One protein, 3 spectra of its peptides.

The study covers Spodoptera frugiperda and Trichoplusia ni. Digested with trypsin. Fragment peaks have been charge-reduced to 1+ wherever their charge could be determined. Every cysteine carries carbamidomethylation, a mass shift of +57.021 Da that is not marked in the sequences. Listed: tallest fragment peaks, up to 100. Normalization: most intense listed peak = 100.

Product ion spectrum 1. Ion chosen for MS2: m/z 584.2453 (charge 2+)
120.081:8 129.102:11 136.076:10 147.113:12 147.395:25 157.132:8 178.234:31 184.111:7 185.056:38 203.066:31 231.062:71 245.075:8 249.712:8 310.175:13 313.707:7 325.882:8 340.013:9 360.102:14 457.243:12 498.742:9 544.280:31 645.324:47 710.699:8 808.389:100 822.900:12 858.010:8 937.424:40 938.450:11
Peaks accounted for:
- 147.113: y1
- 310.175: y2
- 457.243: y3
- 544.280: y4
- 645.324: y5
- 808.389: y6
- 937.424: y7
- 231.062: b2
- 360.102: b3
- 129.102: y1-H2O
- 203.066: a2
- 245.075: internal DE
- 120.081: Imm-F
- 136.076: Imm-Y
Proposed sequence: DDEYTSFYK (high, 99%)

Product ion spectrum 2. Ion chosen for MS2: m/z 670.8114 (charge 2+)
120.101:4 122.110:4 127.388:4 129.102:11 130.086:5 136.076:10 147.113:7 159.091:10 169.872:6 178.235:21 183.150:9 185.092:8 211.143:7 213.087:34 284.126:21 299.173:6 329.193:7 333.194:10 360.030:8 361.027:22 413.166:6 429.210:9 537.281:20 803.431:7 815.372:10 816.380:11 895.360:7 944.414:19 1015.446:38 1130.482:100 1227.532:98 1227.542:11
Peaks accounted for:
- 147.113: y1
- 333.194: y2
- 537.281: y4
- 815.372: y6
- 944.414: y7
- 1015.446: y8
- 1130.482: y9
- 1227.532: y10
- 211.143: b2
- 129.102: y1-H2O
- 130.086: y1-NH3
- 183.150: a2
- 185.092: internal PD-CO
- 213.087: internal PD
- 284.126: internal PDA
- 413.166: internal PDAE
- 136.076: Imm-Y
- 159.091: Imm-W
Proposed sequence: IPDAEYDGFWK (high, 99%)

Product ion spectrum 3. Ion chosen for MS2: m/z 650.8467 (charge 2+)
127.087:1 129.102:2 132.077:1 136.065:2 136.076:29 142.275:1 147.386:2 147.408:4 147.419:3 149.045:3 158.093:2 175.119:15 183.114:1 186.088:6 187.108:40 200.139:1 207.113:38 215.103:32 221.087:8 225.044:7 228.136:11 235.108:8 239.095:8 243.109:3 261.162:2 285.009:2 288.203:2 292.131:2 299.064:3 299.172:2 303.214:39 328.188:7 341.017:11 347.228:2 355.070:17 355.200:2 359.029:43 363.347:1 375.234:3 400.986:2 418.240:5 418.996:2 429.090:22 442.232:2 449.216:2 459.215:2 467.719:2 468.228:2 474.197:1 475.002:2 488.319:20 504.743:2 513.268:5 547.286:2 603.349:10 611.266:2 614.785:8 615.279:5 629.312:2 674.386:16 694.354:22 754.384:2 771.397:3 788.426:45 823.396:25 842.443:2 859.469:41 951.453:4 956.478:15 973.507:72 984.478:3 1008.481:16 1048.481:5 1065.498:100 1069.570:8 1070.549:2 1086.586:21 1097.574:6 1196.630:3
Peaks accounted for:
- 175.119: y1
- 288.203: y2
- 375.234: y3
- 488.319: y4
- 603.349: y5
- 674.386: y6
- 788.426: y7
- 859.469: y8
- 973.507: y9
- 1086.586: y10
- 215.103: b2
- 328.188: b3
- 442.232: b4
- 513.268: b5
- 158.093: y1-NH3
- 771.397: y7-NH3
- 842.443: y8-NH3
- 956.478: y9-NH3
- 1069.570: y10-NH3
- 187.108: a2
- 186.088: internal NA
- 200.139: internal LN-CO
- 228.136: internal LN
- 299.172: internal LNA
Proposed sequence: DVLNANADLSIR (high, 99%)

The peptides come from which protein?
Endoplasmin (LOC113506484, A0A7E5WWA9, Trichoplusia ni).

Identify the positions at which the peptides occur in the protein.
DVLNANADLSIR (128-139), DDEYTSFYK (350-358), IPDAEYDGFWK (472-482).

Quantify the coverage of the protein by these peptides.
They account for 32 of the protein's 780 residues (4%).